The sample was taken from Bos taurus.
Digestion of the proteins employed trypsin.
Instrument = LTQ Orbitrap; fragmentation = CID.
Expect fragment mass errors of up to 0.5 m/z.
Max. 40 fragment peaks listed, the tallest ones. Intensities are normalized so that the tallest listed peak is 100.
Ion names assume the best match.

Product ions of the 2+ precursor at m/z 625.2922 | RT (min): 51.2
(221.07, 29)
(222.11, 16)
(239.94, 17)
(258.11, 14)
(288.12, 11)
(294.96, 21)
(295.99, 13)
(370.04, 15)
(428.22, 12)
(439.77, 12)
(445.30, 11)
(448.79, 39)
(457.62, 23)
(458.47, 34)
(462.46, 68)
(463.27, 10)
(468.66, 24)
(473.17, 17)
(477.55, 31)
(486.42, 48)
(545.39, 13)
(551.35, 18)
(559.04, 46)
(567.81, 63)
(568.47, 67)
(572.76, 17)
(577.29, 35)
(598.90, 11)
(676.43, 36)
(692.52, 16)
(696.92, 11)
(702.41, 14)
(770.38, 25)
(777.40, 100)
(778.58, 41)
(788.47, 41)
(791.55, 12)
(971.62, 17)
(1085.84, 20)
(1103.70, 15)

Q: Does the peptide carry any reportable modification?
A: No, there is none to report.

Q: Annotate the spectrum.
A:
- a4 or y4-NH3, 445.30
- y4, 462.46
- y4 iso1, 463.27
- b4, 473.17
- y9++, 486.42
- y10++, 567.81
- y5, 577.29
- y6, 676.43
- b7-H2O, 770.38
- y7, 777.40
- y7 iso1, 778.58
- b7, 788.47
- y9, 971.62
- b10, 1103.70

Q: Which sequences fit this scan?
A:
1. DYGHTVDSVEK | 99%

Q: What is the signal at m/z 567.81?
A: The signal at m/z 567.81 corresponds to y10++, namely the last 10 residues (YGHTVDSVEK), charge 2+.

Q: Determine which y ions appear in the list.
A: y4, y5, y6, y7, y9 and y10.